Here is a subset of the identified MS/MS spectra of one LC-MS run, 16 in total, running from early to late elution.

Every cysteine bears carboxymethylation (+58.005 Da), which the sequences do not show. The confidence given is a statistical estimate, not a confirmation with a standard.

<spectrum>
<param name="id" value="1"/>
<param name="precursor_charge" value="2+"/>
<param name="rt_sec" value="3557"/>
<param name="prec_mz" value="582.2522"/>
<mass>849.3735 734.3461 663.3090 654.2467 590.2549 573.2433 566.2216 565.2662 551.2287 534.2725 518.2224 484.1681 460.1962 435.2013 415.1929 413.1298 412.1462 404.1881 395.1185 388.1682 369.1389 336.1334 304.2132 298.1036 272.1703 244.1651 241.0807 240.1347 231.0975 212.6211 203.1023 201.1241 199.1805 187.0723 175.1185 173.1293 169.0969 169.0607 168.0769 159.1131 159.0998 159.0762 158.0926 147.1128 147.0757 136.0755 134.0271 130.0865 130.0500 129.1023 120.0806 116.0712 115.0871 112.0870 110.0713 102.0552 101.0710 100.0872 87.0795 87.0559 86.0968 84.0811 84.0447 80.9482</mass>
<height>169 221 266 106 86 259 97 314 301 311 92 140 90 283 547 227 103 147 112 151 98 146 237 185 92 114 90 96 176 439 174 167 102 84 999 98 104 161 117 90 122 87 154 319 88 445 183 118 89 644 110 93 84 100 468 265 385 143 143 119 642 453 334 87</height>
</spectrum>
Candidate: QGEDAEVVCR (high, 99%)
Share of listed intensity explained: 37%; Backbone bonds with an ion: 8 of 9; Neutral mass: 1162.490 Da
Peak identities: 84.04 imm E-H2O | 101.07 a1 | 102.06 imm E | 112.09 imm R-NH3 | 158.09 a2 | 168.08 b2-H2O | 169.06 b2-NH3 | 175.12 y1 | 298.10 b3-NH3 | 336.13 y2 | 412.15 b4-H2O | 413.13 b4-NH3 | 435.20 y3 | 484.17 b5-NH3 | 518.22 y9++ | 534.27 y4 | 573.24 precursor-H2O++ | 663.31 y5 | 734.35 y6 | 849.37 y7

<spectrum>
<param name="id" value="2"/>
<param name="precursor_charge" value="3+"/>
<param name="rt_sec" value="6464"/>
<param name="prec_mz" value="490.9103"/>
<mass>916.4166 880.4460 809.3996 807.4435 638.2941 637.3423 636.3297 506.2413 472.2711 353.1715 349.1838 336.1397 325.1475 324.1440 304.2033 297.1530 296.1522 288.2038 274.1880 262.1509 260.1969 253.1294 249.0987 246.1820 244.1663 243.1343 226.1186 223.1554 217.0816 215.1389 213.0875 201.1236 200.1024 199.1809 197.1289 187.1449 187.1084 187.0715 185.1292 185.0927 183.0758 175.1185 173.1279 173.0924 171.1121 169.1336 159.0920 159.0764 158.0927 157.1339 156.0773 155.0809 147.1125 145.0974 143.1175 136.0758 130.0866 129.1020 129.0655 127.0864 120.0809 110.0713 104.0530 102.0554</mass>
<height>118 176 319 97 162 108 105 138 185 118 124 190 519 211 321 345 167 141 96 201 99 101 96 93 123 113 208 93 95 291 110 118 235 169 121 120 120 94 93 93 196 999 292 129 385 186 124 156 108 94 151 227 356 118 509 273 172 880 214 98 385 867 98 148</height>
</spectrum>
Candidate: AQEILDESHVSSR (fairly high, 90%)
Share of listed intensity explained: 23%; Backbone bonds with an ion: 5 of 12; Protein match: Nesprin-1 (SYNE1, U3E960); Taxon: Callithrix jacchus; Neutral mass: 1469.709 Da
Peak identities: 102.06 imm E | 110.07 imm H | 158.09 y1-NH3 | 175.12 y1 | 183.08 b2-NH3 | 200.10 b2 | 262.15 y2 | 349.18 y3 | 506.24 y9-H2O++ | 916.42 y8

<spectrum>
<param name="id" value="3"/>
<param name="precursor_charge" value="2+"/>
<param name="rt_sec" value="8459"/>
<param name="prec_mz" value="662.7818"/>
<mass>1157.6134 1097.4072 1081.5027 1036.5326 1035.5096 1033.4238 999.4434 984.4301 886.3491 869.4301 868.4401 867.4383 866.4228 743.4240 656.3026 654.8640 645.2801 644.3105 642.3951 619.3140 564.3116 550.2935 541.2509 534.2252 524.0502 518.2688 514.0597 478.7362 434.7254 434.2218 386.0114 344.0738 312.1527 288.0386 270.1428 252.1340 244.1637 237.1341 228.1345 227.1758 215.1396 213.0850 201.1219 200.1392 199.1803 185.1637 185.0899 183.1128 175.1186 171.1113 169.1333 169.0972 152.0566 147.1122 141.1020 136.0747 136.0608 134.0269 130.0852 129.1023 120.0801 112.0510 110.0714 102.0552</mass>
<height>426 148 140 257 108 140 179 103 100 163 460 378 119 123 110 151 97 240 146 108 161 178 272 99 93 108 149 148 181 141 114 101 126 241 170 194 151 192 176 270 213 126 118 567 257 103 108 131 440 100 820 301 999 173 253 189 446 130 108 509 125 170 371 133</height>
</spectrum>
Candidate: NLCSDDTPM[Oxidation]VR (fairly high, 90%)
Share of listed intensity explained: 11%; Backbone bonds with an ion: 4 of 10; Neutral mass: 1323.549 Da
Peak identities: 175.12 y1 | 200.14 a2 | 228.13 b2 | 518.27 y4 | 619.31 y5 | 1097.41 y9

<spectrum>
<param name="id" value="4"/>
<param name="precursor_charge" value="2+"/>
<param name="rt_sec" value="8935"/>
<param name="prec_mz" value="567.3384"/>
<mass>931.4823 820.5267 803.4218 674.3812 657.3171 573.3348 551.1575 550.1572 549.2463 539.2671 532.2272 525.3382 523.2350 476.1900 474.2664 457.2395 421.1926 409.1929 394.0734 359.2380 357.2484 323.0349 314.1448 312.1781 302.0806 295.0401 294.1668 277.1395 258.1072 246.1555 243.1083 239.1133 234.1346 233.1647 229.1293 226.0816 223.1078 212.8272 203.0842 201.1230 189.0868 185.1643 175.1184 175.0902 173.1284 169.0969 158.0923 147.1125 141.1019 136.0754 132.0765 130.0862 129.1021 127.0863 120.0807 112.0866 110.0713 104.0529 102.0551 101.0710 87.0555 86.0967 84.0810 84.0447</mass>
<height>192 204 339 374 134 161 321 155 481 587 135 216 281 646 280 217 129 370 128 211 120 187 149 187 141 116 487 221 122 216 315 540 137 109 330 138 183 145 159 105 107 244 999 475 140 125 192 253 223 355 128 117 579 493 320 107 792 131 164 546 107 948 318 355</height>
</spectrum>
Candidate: NQAPVVPAPIK (fairly high, 90%)
Share of listed intensity explained: 24%; Backbone bonds with an ion: 5 of 10; Protein match: Microtubule associated protein 6 (MAP6, F6UHV8); Taxon: Callithrix jacchus; Neutral mass: 1132.662 Da
Peak identities: 84.04 imm Q-NH3 | 84.08 imm K-NH3 | 86.10 imm L/I | 87.06 a1 | 101.07 imm Q | 129.10 y1-H2O | 130.09 y1-NH3 | 147.11 y1 | 226.08 b2-NH3 | 243.11 b2 | 314.14 b3 | 357.25 y3 | 525.34 y5 | 820.53 y8
Likely co-fragmented peptide: AMQETVDALR [z=2] - 175.12 y1 | 203.08 b2 | 359.24 y3 | 474.27 y4 | 573.33 y5 | 674.38 y6 | 803.42 y7 | 931.48 y8

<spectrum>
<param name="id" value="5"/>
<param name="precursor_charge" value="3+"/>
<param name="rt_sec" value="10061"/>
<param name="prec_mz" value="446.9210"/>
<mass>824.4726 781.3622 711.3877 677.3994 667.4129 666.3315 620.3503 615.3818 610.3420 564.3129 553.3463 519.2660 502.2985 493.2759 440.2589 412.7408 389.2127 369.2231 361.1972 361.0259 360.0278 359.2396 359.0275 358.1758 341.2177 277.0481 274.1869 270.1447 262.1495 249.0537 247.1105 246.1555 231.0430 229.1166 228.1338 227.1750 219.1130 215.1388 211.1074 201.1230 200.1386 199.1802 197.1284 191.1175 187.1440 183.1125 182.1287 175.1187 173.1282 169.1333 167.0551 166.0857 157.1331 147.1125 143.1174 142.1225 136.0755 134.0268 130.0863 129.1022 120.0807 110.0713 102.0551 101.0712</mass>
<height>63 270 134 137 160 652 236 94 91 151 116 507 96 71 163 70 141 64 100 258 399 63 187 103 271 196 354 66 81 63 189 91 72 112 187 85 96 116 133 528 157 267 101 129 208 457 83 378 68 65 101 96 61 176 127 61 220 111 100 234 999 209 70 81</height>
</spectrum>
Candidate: QVSSLLTNHLAR (fairly high, 90%)
Share of listed intensity explained: 14%; Backbone bonds with an ion: 7 of 11; Neutral mass: 1337.741 Da
Peak identities: 101.07 a1 | 110.07 imm H | 175.12 y1 | 200.14 a2 | 211.11 b2-NH3 | 228.13 b2 | 246.16 y2 | 359.24 y3 | 412.74 y7++ | 610.34 y5 | 711.39 y6 | 824.47 y7

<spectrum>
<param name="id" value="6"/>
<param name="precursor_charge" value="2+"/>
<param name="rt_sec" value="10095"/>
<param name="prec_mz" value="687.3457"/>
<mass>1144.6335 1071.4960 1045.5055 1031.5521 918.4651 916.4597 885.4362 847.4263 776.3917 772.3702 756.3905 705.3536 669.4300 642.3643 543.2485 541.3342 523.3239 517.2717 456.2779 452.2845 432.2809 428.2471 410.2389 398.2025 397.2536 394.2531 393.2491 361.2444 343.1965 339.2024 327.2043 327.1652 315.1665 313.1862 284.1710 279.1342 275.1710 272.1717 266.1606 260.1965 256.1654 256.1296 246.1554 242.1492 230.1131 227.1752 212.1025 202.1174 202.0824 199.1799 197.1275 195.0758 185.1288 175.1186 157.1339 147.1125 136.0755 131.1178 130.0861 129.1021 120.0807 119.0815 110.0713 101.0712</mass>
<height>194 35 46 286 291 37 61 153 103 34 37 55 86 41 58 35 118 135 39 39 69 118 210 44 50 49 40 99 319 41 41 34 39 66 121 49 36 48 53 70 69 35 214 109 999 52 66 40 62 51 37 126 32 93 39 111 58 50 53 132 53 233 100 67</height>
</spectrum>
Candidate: AASVECISPVSPR (fairly high, 90%)
Share of listed intensity explained: 22%; Backbone bonds with an ion: 6 of 12; Protein match: SHC adaptor protein 3 (SHC3, F7CZS2); Taxon: Callithrix jacchus; Neutral mass: 1372.677 Da
Peak identities: 175.12 y1 | 202.12 a3 | 212.10 b3-H2O | 230.11 b3 | 272.17 y2 | 642.36 y6 | 916.46 y8 | 1045.51 y9

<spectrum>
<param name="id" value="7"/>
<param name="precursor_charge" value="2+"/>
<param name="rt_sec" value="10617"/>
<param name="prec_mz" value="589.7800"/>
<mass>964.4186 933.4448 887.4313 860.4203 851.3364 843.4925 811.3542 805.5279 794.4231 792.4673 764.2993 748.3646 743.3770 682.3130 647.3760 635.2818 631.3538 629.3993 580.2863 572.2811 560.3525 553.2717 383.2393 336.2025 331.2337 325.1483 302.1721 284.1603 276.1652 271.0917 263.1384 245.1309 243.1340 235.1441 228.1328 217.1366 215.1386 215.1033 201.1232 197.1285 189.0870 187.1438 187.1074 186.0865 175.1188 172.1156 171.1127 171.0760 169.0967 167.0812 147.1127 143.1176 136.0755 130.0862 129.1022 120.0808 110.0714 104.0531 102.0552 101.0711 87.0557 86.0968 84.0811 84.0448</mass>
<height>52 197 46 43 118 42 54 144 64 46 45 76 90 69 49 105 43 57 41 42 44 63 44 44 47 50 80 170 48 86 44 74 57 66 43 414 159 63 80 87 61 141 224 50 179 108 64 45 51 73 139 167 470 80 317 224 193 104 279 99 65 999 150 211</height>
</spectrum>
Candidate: LTISAECPMR (fairly high, 90%)
Share of listed intensity explained: 34%; Backbone bonds with an ion: 4 of 9; Neutral mass: 1177.545 Da
Peak identities: 84.04 imm E-H2O | 86.10 imm L/I | 102.06 imm E | 104.05 imm M | 175.12 y1 | 187.14 a2 | 197.13 b2-H2O | 215.14 b2 | 284.16 internal-TIS-H2O | 302.17 internal-TIS | 764.30 y6 | 851.34 y7 | 964.42 y8
Likely co-fragmented peptide: VVHSYEELEENYTR [z=3] - 276.17 y2 | 336.20 b3 | 553.27 y4 | 682.31 y5 | 811.35 y6

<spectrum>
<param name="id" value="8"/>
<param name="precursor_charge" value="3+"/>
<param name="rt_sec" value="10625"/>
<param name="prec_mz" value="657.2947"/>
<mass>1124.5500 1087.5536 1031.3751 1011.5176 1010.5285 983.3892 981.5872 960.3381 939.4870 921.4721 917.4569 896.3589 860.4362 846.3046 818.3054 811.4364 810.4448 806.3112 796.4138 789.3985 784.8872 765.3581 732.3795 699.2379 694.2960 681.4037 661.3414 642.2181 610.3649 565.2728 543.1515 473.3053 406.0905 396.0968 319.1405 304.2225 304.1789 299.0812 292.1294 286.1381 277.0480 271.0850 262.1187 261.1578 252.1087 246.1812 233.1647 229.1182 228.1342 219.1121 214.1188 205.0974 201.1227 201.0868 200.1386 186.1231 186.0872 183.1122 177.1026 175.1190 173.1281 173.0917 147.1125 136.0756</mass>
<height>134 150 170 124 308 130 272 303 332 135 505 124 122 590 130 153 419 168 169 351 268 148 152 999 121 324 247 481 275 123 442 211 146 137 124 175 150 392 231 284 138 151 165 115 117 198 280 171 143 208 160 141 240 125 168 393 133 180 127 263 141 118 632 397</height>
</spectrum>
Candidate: HCDEVGFNAEEAHNIVK (high, 99%)
Share of listed intensity explained: 60%; Backbone bonds with an ion: 14 of 16; Protein match: Dynein light chain Tctex-type 3 (DYNLT3, F7HCW6); Taxon: Callithrix jacchus; Neutral mass: 1968.862 Da
Peak identities: 147.11 y1 | 173.09 internal-AE-CO | 177.10 internal-GF-CO | 186.09 internal-NA | 200.14 internal-NI-CO | 201.09 internal-AE | 201.12 internal-EV-CO | 205.10 internal-GF | 228.13 internal-NI | 229.12 internal-EV | 246.18 y2 | 252.11 internal-HN | 262.12 internal-FN | 271.09 a2 | 277.05 internal-CD | 286.14 internal-EVG | 299.08 b2 | 319.14 internal-GFN | 396.10 b3-H2O | 406.09 internal-CDE | 473.31 y4 | 543.15 b4 | 610.36 y5 | 642.22 b5 | 681.40 y6 | 699.24 b6 | 806.31 b14++ | 810.44 y7 | 846.30 b7 | 921.47 y8-H2O | 939.49 y8 | 960.34 b8 | 1010.53 y9 | 1031.38 b9 | 1124.55 y10

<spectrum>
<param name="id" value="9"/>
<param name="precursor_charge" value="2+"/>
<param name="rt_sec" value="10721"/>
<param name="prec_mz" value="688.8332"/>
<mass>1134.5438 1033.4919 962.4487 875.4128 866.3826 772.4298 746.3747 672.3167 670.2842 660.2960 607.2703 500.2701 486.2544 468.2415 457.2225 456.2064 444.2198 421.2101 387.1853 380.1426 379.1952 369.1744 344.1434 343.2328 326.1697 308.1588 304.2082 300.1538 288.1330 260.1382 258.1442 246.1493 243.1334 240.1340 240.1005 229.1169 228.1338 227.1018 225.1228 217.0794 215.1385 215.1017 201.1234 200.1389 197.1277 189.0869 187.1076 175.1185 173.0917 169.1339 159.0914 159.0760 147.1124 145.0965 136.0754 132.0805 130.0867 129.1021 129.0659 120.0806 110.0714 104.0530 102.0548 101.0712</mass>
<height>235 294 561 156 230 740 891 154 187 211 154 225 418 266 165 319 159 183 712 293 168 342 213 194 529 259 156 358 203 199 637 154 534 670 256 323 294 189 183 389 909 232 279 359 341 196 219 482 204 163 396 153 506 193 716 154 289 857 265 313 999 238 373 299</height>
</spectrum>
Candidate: ELTASEPEVCIK (high, 99%)
Share of listed intensity explained: 29%; Backbone bonds with an ion: 7 of 11; Protein match: Phosphodiesterase (PDE4B, U3FTI7); Taxon: Callithrix jacchus; Neutral mass: 1375.652 Da
Peak identities: 102.05 a1 | 129.10 y1-H2O | 130.09 y1-NH3 | 147.11 y1 | 215.14 a2 | 225.12 b2-H2O | 243.13 b2 | 326.17 b3-H2O | 421.21 y3 | 746.37 y6 | 875.41 y7 | 962.45 y8 | 1033.49 y9

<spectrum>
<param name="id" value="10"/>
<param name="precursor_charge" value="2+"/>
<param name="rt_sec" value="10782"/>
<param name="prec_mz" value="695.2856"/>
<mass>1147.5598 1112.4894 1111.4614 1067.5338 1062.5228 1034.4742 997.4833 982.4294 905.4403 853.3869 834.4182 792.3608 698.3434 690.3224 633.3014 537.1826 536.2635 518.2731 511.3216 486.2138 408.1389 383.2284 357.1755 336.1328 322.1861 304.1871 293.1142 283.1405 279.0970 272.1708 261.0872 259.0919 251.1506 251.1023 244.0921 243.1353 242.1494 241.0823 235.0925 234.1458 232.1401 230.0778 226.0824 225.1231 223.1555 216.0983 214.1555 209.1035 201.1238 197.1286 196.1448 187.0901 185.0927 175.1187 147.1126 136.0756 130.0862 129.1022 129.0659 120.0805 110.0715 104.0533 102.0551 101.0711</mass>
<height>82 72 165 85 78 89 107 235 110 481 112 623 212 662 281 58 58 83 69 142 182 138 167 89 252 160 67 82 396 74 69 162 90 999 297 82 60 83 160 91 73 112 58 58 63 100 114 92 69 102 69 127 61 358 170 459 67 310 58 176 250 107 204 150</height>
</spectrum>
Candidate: DYEEYGPSICR (high, 99%)
Share of listed intensity explained: 47%; Backbone bonds with an ion: 7 of 10; Neutral mass: 1388.557 Da
Peak identities: 102.06 imm E | 136.08 imm Y | 175.12 y1 | 185.09 internal-PS | 201.12 internal-SI | 241.08 internal-EE-H2O | 251.10 a2 | 259.09 internal-EE | 261.09 b2-H2O | 279.10 b2 | 293.11 internal-YE | 336.13 y2 | 408.14 b3 | 537.18 b4 | 633.30 y5 | 690.32 y6 | 853.39 y7 | 982.43 y8 | 1111.46 y9

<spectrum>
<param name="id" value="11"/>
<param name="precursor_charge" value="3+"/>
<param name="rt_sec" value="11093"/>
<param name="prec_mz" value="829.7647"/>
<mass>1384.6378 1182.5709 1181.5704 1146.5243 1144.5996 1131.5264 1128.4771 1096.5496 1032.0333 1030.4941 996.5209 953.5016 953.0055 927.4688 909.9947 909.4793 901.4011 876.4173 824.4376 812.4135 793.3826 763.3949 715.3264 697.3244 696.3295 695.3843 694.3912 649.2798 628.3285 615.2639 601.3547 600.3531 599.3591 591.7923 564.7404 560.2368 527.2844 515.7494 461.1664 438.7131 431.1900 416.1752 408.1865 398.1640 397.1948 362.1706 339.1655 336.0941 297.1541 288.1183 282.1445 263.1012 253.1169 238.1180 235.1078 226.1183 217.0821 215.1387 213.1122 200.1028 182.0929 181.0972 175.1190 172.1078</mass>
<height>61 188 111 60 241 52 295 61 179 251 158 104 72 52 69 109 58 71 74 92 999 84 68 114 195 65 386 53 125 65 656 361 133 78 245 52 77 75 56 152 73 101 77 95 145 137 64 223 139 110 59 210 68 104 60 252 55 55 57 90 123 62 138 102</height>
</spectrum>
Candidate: QAPQASSGLMEPPGPSTPVVQRPR (fairly high, 90%)
Share of listed intensity explained: 24%; Backbone bonds with an ion: 9 of 23; Protein match: Synapsin III (SYN3, B0KWT3); Taxon: Callithrix jacchus; Neutral mass: 2486.272 Da
Peak identities: 172.11 a2 | 175.12 y1 | 182.09 b2-H2O | 200.10 b2 | 297.15 b3 | 339.17 internal-PGPS | 408.19 b4-NH3 | 694.39 y13++ | 763.39 y22+++ | 824.44 y15++ | 909.48 y17++ | 953.01 y18++ | 953.50 y18++ 13C | 996.52 y19++ | 1032.03 y20++ | 1144.60 y22++

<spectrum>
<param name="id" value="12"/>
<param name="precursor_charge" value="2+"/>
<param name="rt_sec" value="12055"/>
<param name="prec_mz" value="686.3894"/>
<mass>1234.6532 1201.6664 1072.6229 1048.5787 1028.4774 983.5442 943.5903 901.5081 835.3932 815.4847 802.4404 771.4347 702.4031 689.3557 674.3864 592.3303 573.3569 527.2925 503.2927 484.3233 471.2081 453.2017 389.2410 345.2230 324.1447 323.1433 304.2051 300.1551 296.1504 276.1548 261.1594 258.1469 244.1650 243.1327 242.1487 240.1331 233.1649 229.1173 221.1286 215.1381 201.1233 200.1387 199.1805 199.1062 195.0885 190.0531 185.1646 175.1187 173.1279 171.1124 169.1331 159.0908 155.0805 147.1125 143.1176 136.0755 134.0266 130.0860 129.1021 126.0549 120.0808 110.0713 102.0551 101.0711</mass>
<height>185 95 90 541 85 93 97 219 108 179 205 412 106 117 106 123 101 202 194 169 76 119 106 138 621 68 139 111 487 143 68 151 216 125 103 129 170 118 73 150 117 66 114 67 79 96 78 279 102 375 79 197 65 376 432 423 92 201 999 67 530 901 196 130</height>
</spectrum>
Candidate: AVEEKLEALLEK (high, 99%)
Share of listed intensity explained: 30%; Backbone bonds with an ion: 8 of 11; Protein match: Microtubule associated protein 1A (MAP1A, F7HYN0); Taxon: Callithrix jacchus; Neutral mass: 1370.764 Da
Peak identities: 102.06 imm E | 129.10 y1-H2O | 130.09 y1-NH3 | 143.12 a2 | 147.11 y1 | 171.11 b2 | 258.15 y2-H2O | 276.15 y2 | 300.16 b3 | 389.24 y3 | 573.36 y5 | 592.33 y10-H2O++ | 702.40 y6 | 815.48 y7 | 983.54 b9 | 1072.62 y9 | 1201.67 y10

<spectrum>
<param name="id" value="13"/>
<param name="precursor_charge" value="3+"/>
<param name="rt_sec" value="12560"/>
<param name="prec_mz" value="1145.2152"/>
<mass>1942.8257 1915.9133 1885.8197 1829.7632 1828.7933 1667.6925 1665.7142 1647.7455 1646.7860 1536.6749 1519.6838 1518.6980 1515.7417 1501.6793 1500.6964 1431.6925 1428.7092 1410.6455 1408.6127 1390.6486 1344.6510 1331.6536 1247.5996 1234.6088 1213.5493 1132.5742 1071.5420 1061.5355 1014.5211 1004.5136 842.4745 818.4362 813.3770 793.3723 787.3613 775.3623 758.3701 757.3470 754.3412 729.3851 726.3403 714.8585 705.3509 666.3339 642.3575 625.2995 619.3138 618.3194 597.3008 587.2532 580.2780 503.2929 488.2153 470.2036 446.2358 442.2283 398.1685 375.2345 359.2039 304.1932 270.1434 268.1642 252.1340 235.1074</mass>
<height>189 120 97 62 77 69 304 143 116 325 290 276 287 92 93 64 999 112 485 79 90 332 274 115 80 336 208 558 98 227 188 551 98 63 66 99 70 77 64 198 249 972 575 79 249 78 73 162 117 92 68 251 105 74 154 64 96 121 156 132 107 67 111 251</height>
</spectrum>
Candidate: SSPGLYTSPGQDSLQPTAMSPPYGGDISPVSPSR (fairly high, 90%)
Share of listed intensity explained: 45%; Backbone bonds with an ion: 16 of 33; Protein match: Synaptopodin (SYNPO, A0A8I3X673); Taxon: Callithrix jacchus; Neutral mass: 3432.624 Da
Peak identities: 252.13 internal-PTA-H2O | 268.16 internal-PGL | 270.14 internal-PTA | 359.20 y3 | 398.17 internal-PGQD | 442.23 b5 | 446.24 y4 | 488.22 internal-PTAMS | 642.36 y6 | 666.33 y13++ | 714.86 y14++ | 729.39 y7 | 758.37 y15++ | 775.36 b8-H2O | 793.37 b8 | 842.47 y8 | 1014.52 y10 | 1071.54 y11 | 1234.61 y12 | 1331.65 y13 | 1390.65 b14 | 1428.71 y14 | 1500.70 b15-H2O | 1501.68 b15-NH3 | 1515.74 y15 | 1518.70 b15 | 1646.79 y16 | 1915.91 y19

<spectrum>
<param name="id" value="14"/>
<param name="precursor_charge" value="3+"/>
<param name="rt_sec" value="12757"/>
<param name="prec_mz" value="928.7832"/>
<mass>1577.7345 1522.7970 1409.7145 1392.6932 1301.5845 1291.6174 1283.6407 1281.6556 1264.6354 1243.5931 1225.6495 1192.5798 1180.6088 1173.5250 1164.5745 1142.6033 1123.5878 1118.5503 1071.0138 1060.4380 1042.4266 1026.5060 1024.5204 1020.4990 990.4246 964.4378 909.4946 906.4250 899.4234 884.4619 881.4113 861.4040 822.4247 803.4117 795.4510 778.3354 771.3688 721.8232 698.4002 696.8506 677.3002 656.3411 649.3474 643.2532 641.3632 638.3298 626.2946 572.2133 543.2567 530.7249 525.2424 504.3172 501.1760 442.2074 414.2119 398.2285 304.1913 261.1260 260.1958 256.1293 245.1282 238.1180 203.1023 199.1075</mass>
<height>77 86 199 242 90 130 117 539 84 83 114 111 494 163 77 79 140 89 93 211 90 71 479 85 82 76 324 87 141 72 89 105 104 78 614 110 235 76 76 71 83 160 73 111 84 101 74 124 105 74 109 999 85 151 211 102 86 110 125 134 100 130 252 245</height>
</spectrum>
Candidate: TTPTGWTLDQCIQTGVDNPGHPFIK (high, 99%)
Share of listed intensity explained: 62%; Backbone bonds with an ion: 14 of 24; Neutral mass: 2783.328 Da
Peak identities: 199.11 internal-TP | 203.10 b2 | 238.12 internal-PTG-H2O | 245.13 internal-PF | 256.13 internal-PTG | 260.20 y2 | 398.23 y7++ | 442.21 internal-PTGW | 504.32 y4 | 543.26 internal-PTGWT | 626.29 b6-H2O | 649.35 internal-PGHPFI | 656.34 internal-PTGWTL | 696.85 y13-NH3++ | 698.40 y6 | 795.45 y7 | 909.49 y8 | 1020.50 y18++ | 1024.52 y9 | 1071.01 y19++ | 1123.59 y10 | 1180.61 y11 | 1264.64 y12-NH3 | 1281.66 y12 | 1291.62 y23++ | 1392.69 y13-NH3 | 1409.71 y13 | 1522.80 y14

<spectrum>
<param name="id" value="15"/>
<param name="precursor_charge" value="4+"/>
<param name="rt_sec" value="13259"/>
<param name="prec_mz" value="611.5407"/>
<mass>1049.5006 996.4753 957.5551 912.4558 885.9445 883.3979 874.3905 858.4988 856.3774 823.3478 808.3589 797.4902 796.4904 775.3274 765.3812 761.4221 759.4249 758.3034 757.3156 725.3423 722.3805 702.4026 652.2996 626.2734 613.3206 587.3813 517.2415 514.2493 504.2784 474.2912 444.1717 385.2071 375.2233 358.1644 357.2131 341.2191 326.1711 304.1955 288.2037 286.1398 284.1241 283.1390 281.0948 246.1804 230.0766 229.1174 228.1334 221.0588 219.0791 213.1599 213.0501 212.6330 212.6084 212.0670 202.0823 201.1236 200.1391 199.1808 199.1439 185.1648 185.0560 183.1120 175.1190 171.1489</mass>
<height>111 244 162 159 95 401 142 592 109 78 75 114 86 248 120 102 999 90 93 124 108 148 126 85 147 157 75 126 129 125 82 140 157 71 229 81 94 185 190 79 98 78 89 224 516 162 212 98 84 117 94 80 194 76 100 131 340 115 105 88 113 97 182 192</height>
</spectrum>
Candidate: DNVCSPGGATIHALHFLESGGFR (fairly high, 90%)
Share of listed intensity explained: 14%; Backbone bonds with an ion: 6 of 22; Neutral mass: 2442.134 Da
Peak identities: 175.12 y1 | 202.08 a2 | 212.07 b2-H2O | 213.05 b2-NH3 | 230.08 b2 | 652.30 y6 | 765.38 y7 | 912.46 y8 | 1049.50 y9
Likely co-fragmented peptide: MSINAEEVVVGDLVEVK [z=3] - 219.08 b2 | 246.18 y2 | 375.22 y3 | 474.29 y4 | 517.24 b5 | 702.40 y6 | 759.42 y7 | 775.33 b7 | 874.39 b8 | 957.56 y9

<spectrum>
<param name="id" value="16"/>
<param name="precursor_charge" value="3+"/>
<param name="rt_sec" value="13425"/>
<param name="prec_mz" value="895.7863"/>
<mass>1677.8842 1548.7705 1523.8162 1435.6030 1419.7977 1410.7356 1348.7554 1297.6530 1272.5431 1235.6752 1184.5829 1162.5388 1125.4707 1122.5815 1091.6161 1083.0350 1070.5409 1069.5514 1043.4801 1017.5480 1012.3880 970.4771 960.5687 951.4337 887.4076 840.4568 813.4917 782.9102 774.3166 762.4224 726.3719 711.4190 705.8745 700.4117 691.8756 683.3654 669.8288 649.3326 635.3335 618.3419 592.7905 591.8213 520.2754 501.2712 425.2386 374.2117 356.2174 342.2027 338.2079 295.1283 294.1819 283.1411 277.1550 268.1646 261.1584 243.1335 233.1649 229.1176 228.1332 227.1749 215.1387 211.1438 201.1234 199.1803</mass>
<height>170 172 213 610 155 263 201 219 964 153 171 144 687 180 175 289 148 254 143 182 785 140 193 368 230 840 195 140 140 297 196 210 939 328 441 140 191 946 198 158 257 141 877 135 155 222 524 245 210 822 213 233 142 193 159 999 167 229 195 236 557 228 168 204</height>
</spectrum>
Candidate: RAAGELLEPANLLAEEKDEDLLFE (fairly high, 90%)
Share of listed intensity explained: 18%; Backbone bonds with an ion: 9 of 23; Neutral mass: 2684.337 Da
Peak identities: 295.13 y2 | 356.22 b7++ | 618.34 b12++ | 711.42 b7 | 840.46 b8 | 1083.04 b20++ | 1122.58 b11 | 1235.68 b12 | 1348.76 b13 | 1419.80 b14 | 1677.88 b16

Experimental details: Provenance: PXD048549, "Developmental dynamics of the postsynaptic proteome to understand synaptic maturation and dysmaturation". Species in the dataset: Callithrix jacchus and Mus musculus. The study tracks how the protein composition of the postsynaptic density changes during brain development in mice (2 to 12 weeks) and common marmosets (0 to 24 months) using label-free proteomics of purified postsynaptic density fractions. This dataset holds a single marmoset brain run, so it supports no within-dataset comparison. The sample: health: normal; time: adult; extract: postsynaptic density fraction. The digest was prepared with trypsin. The spectra come from Q Exactive HF-X, and fragmentation was by HCD.